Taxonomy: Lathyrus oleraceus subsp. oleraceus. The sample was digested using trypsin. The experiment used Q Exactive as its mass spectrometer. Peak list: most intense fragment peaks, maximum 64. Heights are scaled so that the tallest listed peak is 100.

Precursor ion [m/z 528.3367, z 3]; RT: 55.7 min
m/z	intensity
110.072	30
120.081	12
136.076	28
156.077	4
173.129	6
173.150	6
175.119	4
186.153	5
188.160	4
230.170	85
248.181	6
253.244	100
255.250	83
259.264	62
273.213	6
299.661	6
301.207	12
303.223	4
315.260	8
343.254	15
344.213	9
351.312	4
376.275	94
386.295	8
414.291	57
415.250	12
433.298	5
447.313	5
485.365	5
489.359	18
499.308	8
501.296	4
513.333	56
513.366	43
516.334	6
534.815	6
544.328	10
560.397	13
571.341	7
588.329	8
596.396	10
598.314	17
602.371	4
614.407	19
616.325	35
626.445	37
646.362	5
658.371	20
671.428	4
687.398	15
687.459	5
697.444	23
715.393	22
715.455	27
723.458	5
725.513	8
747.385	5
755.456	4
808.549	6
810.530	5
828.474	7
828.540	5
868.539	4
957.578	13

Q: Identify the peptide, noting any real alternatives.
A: (+229.16)-IAISTLEIHK(+229.16)
Confidence: confident, 99%

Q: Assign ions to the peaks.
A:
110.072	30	Imm-H
120.081	12	none
136.076	28	none
156.077	4	none
173.129	6	none
173.150	6	none
175.119	4	none
186.153	5	none
188.160	4	none
230.170	85	intact tag
248.181	6	none
253.244	100	none
255.250	83	none
259.264	62	none
273.213	6	none
299.661	6	none
301.207	12	none
303.223	4	none
315.260	8	a1
343.254	15	b1
344.213	9	none
351.312	4	none
376.275	94	y1
386.295	8	a2
414.291	57	b2
415.250	12	none
433.298	5	none
447.313	5	none
485.365	5	none
489.359	18	none
499.308	8	none
501.296	4	none
513.333	56	y2
513.366	43	none
516.334	6	none
534.815	6	none
544.328	10	none
560.397	13	none
571.341	7	none
588.329	8	none
596.396	10	b4-H2O
598.314	17	none
602.371	4	none
614.407	19	b4
616.325	35	none
626.445	37	none
646.362	5	none
658.371	20	none
671.428	4	none
687.398	15	none
687.459	5	a5
697.444	23	b5-H2O
715.393	22	none
715.455	27	b5
723.458	5	none
725.513	8	none
747.385	5	none
755.456	4	y4
808.549	6	none
810.530	5	b6-H2O
828.474	7	none
828.540	5	b6
868.539	4	y5
957.578	13	b7